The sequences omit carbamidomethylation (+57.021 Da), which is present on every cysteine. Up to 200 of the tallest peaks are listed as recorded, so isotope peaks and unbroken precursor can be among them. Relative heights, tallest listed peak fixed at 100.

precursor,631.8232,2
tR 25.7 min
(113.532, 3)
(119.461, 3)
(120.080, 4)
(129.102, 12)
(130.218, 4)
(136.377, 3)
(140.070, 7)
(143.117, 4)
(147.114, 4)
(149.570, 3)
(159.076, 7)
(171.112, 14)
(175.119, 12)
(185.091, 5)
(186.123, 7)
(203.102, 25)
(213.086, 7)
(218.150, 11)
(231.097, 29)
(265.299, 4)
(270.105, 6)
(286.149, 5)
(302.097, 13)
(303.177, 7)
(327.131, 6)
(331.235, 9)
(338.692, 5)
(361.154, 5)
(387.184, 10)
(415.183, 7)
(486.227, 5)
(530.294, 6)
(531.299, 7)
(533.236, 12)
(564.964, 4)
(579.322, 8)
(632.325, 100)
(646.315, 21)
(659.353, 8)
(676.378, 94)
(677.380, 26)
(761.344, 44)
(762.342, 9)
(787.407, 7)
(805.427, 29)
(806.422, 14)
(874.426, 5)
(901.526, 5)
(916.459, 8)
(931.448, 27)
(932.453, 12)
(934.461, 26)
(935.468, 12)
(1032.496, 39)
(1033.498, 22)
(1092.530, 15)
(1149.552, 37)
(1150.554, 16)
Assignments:
676.378: y5
1149.552: y10
231.097: internal TE
805.427: y6
677.380: y5 isotope
934.461: y7
203.102: internal TE-CO
1150.554: y10 isotope
1092.530: y9
171.112: b2
175.119: y1
935.468: y7 isotope
579.322: y4
659.353: y5-NH3
916.459: y7-H2O
213.086: internal TE-H2O
159.076: internal GT
303.177: y2
787.407: y6-H2O
338.692: y5++
286.149: y2-NH3
143.117: a2
Candidates: {"LGGTEEPYIQR": "99%"}
Modified residues: none
Formula: C55H87N15O19
Theoretical neutral mass: 1261.6303 Da
Matched intensity: 47%
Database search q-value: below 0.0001
Precursor neutral mass: 1261.632 Da
Residues whose order the peaks leave open: G3-T4, Y8-I9

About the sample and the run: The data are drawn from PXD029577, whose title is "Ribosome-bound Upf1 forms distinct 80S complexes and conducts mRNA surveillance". Organism of origin: Saccharomyces cerevisiae. Sample details: method: Orbitrap Fusion Lumos, C-terminal FLAG tag dataset. The peptides result from digestion with trypsin.